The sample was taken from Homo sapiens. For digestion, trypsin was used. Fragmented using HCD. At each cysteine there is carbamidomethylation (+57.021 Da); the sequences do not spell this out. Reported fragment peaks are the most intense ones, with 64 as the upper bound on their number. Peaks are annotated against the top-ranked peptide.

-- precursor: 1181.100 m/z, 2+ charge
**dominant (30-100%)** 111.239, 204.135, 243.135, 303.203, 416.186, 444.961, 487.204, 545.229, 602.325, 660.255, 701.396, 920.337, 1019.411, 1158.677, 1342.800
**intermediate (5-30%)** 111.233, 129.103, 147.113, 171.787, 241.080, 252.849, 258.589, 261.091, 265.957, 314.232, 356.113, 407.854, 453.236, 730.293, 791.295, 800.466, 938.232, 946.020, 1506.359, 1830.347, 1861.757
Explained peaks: y1 147.113; y2 204.135; y3 303.203; y7 602.325; y8 701.396; y9 800.466; y12 1158.677; y14 1342.800; b3 416.186; b4 545.229; b5 660.255; b6 791.295; b7 920.337; b8 1019.411; y1-H2O 129.103; LE internal 243.135; ME internal 261.091; LEED internal 487.204
Rank 1: (ac)-MLEEDMEVAIKMVVVGNGAVGK (confidence 0.99)
Calculated mass: 2360.1790 Da | Cleavages seen: 13 of 21 | From protein: Ras-related protein Rab-23 (RAB23, Q9ULC3) | Location: 1-22 | Protein's organism: Homo sapiens | Measured neutral mass: 2360.185 Da | Order not shown by the fragments: M1-E3, A9-I10, K11-V13, G16-A19